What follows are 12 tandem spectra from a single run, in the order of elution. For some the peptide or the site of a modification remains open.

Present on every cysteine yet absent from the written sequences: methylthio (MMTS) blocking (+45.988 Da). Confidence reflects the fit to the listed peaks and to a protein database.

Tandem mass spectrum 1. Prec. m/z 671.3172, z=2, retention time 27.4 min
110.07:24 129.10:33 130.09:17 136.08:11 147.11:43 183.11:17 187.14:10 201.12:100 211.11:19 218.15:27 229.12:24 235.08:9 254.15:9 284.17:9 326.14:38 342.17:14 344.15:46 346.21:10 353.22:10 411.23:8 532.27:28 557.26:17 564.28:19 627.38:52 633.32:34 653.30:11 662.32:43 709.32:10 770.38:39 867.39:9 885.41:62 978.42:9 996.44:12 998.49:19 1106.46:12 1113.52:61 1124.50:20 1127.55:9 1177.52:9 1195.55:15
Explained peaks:
m/z 110.07: H immonium
m/z 129.10: y1-H2O
m/z 130.09: y1-NH3
m/z 147.11: y1
m/z 201.12: a2
m/z 211.11: b2-H2O
m/z 218.15: y2
m/z 229.12: b2
m/z 326.14: b3-H2O
m/z 344.15: b3
m/z 346.21: y3
m/z 532.27: y5
m/z 557.26: y10²⁺
m/z 633.32: y6
m/z 662.32: p-H2O²⁺
m/z 709.32: b6
m/z 770.38: y7
m/z 867.39: b8
m/z 885.41: y8
m/z 978.42: b9-H2O
m/z 996.44: b9
m/z 998.49: y9
m/z 1113.52: y10
m/z 1124.50: b10
m/z 1177.52: b11-H2O
m/z 1195.55: y11-NH3
Candidate peptides:
1. EVDIDHTGEQAK | very high, 99%

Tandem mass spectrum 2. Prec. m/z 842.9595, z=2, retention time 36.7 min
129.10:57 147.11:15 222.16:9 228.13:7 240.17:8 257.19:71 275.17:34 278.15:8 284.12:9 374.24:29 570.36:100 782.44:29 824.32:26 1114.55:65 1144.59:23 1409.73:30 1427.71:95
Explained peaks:
m/z 129.10: y1-H2O
m/z 147.11: y1
m/z 228.13: internal-VQ
m/z 240.17: b2-NH3
m/z 275.17: y2
m/z 284.12: internal-PAD
m/z 374.24: y3
m/z 570.36: y5
m/z 782.44: y7
m/z 1114.55: b10
m/z 1144.59: y10
m/z 1409.73: b13
m/z 1427.71: y13
Candidate peptides:
1. KKPADFTNPDPVVQK selected as M+1 | very high, 99%

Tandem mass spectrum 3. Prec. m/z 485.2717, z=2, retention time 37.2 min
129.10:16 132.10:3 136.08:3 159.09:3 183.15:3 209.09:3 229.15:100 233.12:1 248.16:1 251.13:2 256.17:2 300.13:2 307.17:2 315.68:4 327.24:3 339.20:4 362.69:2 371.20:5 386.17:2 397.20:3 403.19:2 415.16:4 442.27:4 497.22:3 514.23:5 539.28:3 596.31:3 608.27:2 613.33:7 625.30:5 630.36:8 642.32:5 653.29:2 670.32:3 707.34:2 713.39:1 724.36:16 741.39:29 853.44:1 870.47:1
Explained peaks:
m/z 132.10: y1
m/z 229.15: y2
m/z 300.13: internal-GNQ
m/z 307.17: b6²⁺
m/z 327.24: b3
m/z 362.69: b7-NH3²⁺
m/z 371.20: b7²⁺
m/z 386.17: internal-VDGN
m/z 415.16: internal-DGNQ
m/z 442.27: b4
m/z 596.31: b6-NH3
m/z 613.33: b6
m/z 625.30: y6-H2O
m/z 724.36: b7-NH3
m/z 741.39: b7
m/z 853.44: y8-NH3
m/z 870.47: y8
Candidate peptides:
1. VKVDGNQPL | very high, 99%

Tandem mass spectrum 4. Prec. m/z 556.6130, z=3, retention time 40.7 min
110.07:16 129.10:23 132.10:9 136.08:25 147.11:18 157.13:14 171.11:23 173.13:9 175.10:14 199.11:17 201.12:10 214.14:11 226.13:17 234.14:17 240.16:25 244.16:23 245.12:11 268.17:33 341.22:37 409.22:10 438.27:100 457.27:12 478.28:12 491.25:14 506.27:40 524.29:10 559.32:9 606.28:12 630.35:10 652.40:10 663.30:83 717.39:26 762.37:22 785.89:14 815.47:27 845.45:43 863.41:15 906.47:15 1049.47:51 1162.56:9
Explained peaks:
m/z 110.07: H immonium
m/z 147.11: y1
m/z 171.11: a2
m/z 173.13: internal-TV-CO
m/z 199.11: b2
m/z 201.12: internal-TV
m/z 234.14: y2
m/z 409.22: internal-TVAH
m/z 478.28: a5
m/z 491.25: y4
m/z 506.27: b5
m/z 606.28: y5
m/z 663.30: y6
m/z 762.37: y7
m/z 785.89: y15²⁺
m/z 863.41: y8
m/z 906.47: b9
m/z 1049.47: y10
m/z 1162.56: y11
Candidate peptides:
1. PTVAHIGETVGDEQSK | very high, 99%

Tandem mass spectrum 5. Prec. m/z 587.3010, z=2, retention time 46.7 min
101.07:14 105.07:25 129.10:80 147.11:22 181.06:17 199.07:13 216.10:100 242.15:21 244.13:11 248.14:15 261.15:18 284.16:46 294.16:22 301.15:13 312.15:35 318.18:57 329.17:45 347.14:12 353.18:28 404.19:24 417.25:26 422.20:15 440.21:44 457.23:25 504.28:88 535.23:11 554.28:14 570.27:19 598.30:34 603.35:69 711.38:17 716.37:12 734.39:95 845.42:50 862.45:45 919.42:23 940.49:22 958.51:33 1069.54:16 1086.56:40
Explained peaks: nothing assigned
Candidate peptides: unknown

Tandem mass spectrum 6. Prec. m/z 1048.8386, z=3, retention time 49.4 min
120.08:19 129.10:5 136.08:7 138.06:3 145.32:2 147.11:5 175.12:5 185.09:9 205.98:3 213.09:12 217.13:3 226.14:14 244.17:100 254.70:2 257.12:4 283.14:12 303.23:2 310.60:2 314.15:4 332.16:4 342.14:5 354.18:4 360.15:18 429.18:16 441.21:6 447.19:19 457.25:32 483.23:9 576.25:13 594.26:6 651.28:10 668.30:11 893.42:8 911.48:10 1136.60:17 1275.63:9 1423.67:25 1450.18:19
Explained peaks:
m/z 120.08: F immonium
m/z 129.10: y1-H2O
m/z 136.08: Y immonium
m/z 147.11: y1
m/z 185.09: a2
m/z 213.09: b2
m/z 244.17: y2
m/z 332.16: a3
m/z 342.14: b3-H2O
m/z 360.15: b3
m/z 429.18: b4-H2O
m/z 447.19: b4
m/z 576.25: b5-H2O
m/z 594.26: b5
m/z 651.28: b6
m/z 911.48: y8
m/z 1136.60: y10
m/z 1275.63: y23²⁺
Candidate peptides:
1. DPFSFGSGVDTYHKDQ[Deamidated]PKPQPETKPDPK selected as M+1 | moderate, 80%
2. DPFSFGSGVDTYHKDQPKPQPETKPDPK selected as M+2 | very low, 10%
The extra dalton could be deamidation or an isotope peak.

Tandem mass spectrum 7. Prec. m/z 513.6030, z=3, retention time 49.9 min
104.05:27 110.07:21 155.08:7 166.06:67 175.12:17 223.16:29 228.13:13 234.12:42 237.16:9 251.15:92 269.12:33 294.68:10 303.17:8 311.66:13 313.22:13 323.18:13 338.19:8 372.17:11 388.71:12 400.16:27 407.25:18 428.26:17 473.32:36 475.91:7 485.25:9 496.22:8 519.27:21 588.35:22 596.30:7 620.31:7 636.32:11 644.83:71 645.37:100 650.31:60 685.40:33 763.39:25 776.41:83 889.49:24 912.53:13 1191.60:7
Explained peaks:
m/z 104.05: M immonium
m/z 110.07: H immonium
m/z 155.08: internal-PG
m/z 223.16: a2
m/z 251.15: b2
m/z 269.12: internal-PGN
m/z 388.71: y7²⁺
m/z 400.16: internal-PGNM
m/z 475.91: y13³⁺
m/z 519.27: b5
m/z 596.30: y11²⁺
m/z 636.32: y12-NH3²⁺
m/z 644.83: y12²⁺
m/z 650.31: b6
m/z 763.39: b7
m/z 776.41: y7
m/z 889.49: y8
m/z 1191.60: y11
Candidate peptides:
1. IHPGNMLM[Oxidation]GNGLRL | high, 85%

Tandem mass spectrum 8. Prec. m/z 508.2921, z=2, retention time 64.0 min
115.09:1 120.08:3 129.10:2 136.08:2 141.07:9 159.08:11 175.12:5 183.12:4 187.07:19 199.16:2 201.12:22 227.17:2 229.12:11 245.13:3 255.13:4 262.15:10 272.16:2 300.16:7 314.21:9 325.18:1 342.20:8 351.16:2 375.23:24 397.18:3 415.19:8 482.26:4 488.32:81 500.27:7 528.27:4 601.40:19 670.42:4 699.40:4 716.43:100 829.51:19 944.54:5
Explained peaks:
m/z 159.08: a2
m/z 175.12: y1
m/z 187.07: b2
m/z 201.12: internal-IS
m/z 229.12: internal-DL
m/z 245.13: y2-NH3
m/z 262.15: y2
m/z 272.16: a3
m/z 300.16: b3
m/z 314.21: internal-IIS
m/z 342.20: internal-LN[Deamidated]I
m/z 375.23: y3
m/z 397.18: b4-H2O
m/z 488.32: y4
m/z 500.27: a5
m/z 528.27: b5
m/z 601.40: y5
m/z 699.40: y6-NH3
m/z 716.43: y6
m/z 829.51: y7
m/z 944.54: y8
Candidate peptides:
1. ADLN[Deamidated]IIISR | very high, 99%

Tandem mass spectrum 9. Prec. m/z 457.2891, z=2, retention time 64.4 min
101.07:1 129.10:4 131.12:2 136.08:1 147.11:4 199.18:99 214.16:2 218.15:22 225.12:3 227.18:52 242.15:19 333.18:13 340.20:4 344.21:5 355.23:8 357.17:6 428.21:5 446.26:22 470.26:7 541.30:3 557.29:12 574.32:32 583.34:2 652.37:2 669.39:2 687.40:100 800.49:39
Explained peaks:
m/z 101.07: Q immonium
m/z 129.10: y1-H2O
m/z 147.11: y1
m/z 199.18: a2
m/z 214.16: internal-IQ-CO
m/z 218.15: y2
m/z 227.18: b2
m/z 242.15: internal-IQ
m/z 333.18: y3
m/z 344.21: y6²⁺
m/z 355.23: internal-LIQ
m/z 357.17: internal-QLN[Deamidated]
m/z 428.21: internal-QLN[Deamidated]A
m/z 446.26: y4
m/z 470.26: internal-IQLN[Deamidated]
m/z 557.29: y5-NH3
m/z 574.32: y5
m/z 687.40: y6
m/z 800.49: y7
Candidate peptides:
1. ILIQLN[Deamidated]AK | very high, 99%

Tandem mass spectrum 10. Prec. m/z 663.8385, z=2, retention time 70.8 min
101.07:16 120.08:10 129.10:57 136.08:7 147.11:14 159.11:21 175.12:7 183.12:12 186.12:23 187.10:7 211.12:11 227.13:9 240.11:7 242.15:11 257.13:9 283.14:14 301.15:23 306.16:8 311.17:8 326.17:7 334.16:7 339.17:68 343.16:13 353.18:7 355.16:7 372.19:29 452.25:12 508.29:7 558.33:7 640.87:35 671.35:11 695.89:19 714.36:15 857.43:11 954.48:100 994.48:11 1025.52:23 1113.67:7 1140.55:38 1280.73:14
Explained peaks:
m/z 120.08: F immonium
m/z 136.08: Y immonium
m/z 175.12: y1
m/z 186.12: b2
m/z 283.14: b3-H2O
m/z 301.15: b3
m/z 355.16: b4-NH3
m/z 372.19: b4
m/z 508.29: y4
m/z 671.35: y5
m/z 857.43: y6
m/z 954.48: y7
m/z 1025.52: y8
m/z 1140.55: y9
Candidate peptides:
1. GKDAPWYFVSR selected as M+1 | very high, 99%

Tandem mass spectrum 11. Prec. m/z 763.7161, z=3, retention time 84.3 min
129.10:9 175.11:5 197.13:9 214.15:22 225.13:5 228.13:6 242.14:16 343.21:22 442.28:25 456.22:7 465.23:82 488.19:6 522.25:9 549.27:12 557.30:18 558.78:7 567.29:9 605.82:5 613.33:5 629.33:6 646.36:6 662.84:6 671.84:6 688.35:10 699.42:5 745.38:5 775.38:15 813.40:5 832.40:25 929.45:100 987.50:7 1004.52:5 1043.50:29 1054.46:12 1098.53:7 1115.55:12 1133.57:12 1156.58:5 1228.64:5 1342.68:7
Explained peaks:
m/z 197.13: internal-VP
m/z 214.15: a2
m/z 225.13: b2-NH3
m/z 228.13: internal-IN
m/z 343.21: y3
m/z 442.28: y4
m/z 456.22: y9-H2O²⁺
m/z 465.23: y9²⁺
m/z 522.25: y10²⁺
m/z 557.30: y5
m/z 567.29: b9²⁺
m/z 629.33: b5-NH3
m/z 646.36: b5
m/z 671.84: b11-H2O²⁺
m/z 688.35: y6
m/z 775.38: y7
m/z 813.40: y15-H2O²⁺
m/z 832.40: y8
m/z 929.45: y9
m/z 987.50: b8-NH3
m/z 1004.52: b8
m/z 1043.50: y10
m/z 1115.55: b9-H2O
m/z 1133.57: b9
m/z 1156.58: y11
m/z 1228.64: b10-H2O
m/z 1342.68: b11-H2O
Candidate peptides:
1. QIFKEW[Oxidation]GVEINPGSMDVPAR | moderate, 70%

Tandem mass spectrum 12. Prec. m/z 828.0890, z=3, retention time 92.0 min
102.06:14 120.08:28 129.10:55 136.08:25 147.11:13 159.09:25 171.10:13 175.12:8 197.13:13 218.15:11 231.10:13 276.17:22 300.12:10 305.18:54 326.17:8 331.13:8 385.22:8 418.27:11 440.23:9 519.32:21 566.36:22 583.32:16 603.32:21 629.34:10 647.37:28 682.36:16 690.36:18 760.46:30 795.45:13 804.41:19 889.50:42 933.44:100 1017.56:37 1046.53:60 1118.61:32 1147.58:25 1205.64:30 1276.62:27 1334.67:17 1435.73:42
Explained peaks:
m/z 102.06: E immonium
m/z 120.08: F immonium
m/z 129.10: y1-H2O
m/z 147.11: y1
m/z 218.15: y2
m/z 231.10: internal-TE
m/z 305.18: y3
m/z 331.13: internal-SNE
m/z 385.22: b3
m/z 418.27: y4
m/z 519.32: y5
m/z 603.32: b5
m/z 647.37: y6
m/z 690.36: b6
m/z 760.46: y7
m/z 804.41: b7
m/z 889.50: y8
m/z 933.44: b8
m/z 1017.56: y9
m/z 1046.53: b9
m/z 1118.61: y10
m/z 1147.58: b10
m/z 1205.64: y11
m/z 1276.62: b11
m/z 1334.67: y12
m/z 1435.73: y13
Candidate peptides:
1. RIDFASNEITESTQEIQTLSAK selected as M+1 | very high, 99%

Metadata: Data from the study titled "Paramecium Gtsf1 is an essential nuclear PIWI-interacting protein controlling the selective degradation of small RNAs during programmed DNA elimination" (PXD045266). The material is from Paramecium triaurelia. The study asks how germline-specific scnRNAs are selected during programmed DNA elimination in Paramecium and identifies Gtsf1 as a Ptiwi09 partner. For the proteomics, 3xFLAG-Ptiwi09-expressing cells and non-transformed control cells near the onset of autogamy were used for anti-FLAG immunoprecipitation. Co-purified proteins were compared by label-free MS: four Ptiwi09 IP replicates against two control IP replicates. Anti-FLAG M2 agarose IP of whole-cell lysates; on-bead TCEP/MMTS reduction-alkylation and trypsin digestion; nano-LC RP-18 (0-35% ACN, 160 min) on an Orbitrap Elite with data-dependent MS/MS; label-free quantification. The sample: strain: 51; material: whole cells; time: about 1.5 h before onset of autogamy; extract: anti-FLAG immunoprecipitation. Digestion: trypsin. Which instrument? LTQ Orbitrap Elite.